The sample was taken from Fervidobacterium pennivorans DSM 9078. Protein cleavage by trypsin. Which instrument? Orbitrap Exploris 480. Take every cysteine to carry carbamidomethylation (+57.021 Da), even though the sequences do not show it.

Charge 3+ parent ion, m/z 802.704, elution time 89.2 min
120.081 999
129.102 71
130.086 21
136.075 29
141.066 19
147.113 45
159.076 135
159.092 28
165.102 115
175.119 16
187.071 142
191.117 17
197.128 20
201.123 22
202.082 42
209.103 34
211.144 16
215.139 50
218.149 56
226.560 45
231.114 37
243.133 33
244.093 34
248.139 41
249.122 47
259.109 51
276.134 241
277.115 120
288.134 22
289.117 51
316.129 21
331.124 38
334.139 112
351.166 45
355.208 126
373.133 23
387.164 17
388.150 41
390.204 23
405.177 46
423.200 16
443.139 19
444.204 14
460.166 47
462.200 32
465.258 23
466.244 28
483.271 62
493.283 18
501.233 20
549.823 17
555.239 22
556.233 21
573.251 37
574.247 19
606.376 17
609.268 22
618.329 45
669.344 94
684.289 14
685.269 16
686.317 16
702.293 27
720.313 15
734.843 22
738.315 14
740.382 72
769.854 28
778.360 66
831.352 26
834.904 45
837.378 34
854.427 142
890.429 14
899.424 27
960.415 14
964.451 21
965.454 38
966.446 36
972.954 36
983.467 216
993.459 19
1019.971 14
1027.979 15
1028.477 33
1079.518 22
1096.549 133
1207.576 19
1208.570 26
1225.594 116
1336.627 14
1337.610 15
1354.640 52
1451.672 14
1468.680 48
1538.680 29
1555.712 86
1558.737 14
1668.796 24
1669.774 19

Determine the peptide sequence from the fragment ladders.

The neutral mass calculated from the precursor m/z 802.704 and charge 3+ is 2405.090 Da.

The y ladder begins at 19.018 (water plus a proton) and is read from the C-terminus:
y1 147.113: +128.095 = K
y2 218.149: +71.036 = A
y3 355.208: +137.059 = H
y4 483.271: +128.063 = Q
y5 669.344: +186.073 = W
y6 740.382: +71.038 = A
y7 854.427: +114.045 = N
y8 983.467: +129.040 = E
y9 1096.549: +113.082 = L/I
y10 1225.594: +129.045 = E
y11 1354.640: +129.046 = E
y12 1468.680: +114.040 = N
y13 1555.712: +87.032 = S
y14 1668.796: +113.084 = L/I
Difference between MH+ and the last y ion: 737.30 = a gap (residues unknown)

b series, read from the N-terminus, beginning at a proton (1.007):
b(n) 187.071: +186.064 = a gap (could be W, or A + D, or E + G, in either order)
b(n) 334.139: +147.068 = F
b(n) 462.200: +128.061 = Q
b(n) 609.268: +147.068 = F
b(n) 738.315: +129.047 = E

Partial sequence: <186.064>FQFELSNEELENAWQHAK. I and L are not distinguished.

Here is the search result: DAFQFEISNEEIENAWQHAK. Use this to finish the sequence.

DA weighs 186.064, for the gap of 186.064.
The whole peptide comes to 2405.092 Da, against 2405.090 measured.

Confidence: firm
Ions assigned:
ion	m/z
y1	147.113
y2	218.149
y3	355.208
y4	483.271
y5	669.344
y6	740.382
y7	854.427
y8	983.467
y9	1096.549
y10	1225.594
y11	1354.640
y12	1468.680
y12^2	734.843
y13	1555.712
y13^2	778.360
y14	1668.796
y14^2	834.904
y15^2	899.424
y16^2	972.954
b2	187.071
b3	334.139
b4	462.200
b5	609.268
b6	738.315
y1-18	129.102
y1-17	130.086
y2-17	201.123
y4-18	465.258
y4-17	466.244
y8-18	965.454
y8-17	966.446
y9-17	1079.518
y10-18	1207.576
y10-17	1208.570
y11-18	1336.627
y11-17	1337.610
y13-17	1538.680
y13-17^2	769.854
y16-17^2	964.451
y17-18^2	1027.979
y17-17^2	1028.477
b3-18	316.129
a2	159.076
int. SN	202.082
int. HA	209.103
int. EI-28	215.139
int. EI	243.133
int. NE	244.093
int. FQ-28	248.139
int. FQ	276.134
int. SNE	331.124
int. NEE	373.133
int. QFE-18	387.164
int. FEI	390.204
int. QFE	405.177
int. FQF	423.200
int. SNEE	460.166
F immonium	120.081
W immonium	159.092